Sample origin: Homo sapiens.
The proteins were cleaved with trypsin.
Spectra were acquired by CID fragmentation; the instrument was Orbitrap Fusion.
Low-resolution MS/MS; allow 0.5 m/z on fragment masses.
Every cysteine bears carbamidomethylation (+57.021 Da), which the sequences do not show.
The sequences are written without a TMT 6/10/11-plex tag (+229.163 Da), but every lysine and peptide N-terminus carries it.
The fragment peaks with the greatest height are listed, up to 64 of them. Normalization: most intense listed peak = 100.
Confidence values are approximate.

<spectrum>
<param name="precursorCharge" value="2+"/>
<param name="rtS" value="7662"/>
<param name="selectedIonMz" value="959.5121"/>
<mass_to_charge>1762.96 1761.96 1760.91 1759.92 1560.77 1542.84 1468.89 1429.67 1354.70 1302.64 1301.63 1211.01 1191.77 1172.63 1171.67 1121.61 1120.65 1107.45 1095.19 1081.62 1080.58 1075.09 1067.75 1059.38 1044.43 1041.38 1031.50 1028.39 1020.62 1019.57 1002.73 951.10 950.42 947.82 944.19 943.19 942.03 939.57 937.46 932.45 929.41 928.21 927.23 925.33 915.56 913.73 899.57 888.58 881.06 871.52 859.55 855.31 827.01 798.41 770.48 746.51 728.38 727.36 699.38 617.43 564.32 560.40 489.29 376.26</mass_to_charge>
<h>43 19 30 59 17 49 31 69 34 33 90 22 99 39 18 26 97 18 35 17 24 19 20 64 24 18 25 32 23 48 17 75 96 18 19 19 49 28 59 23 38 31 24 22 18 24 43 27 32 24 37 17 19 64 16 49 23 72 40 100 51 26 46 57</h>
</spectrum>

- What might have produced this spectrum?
  GYNYATCLEGALK (firm, 99%)

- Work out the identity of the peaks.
  376.26: y(1); 489.29: y(2); 560.40: y(3); 564.32: b(3); 617.43: y(4); 699.38: a(4); 727.36: b(4); 728.38: b(4) M+1; 746.51: y(5); 770.48: a(5); 798.41: b(5); 859.55: y(6); 899.57: b(6); 950.42: prec-H2O++; 1019.57: y(7); 1020.62: y(7) M+1; 1031.50: a(7); 1041.38: b(7)-H2O; 1059.38: b(7); 1120.65: y(8); 1121.61: y(8) M+1; 1172.63: b(8); 1191.77: y(9); 1301.63: b(9); 1302.64: b(9) M+1; 1354.70: y(10); 1429.67: b(11); 1468.89: y(11); 1542.84: b(12)

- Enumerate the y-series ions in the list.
  y1, y2, y3, y4, y5, y6, y7, y8, y9, y10 and y11.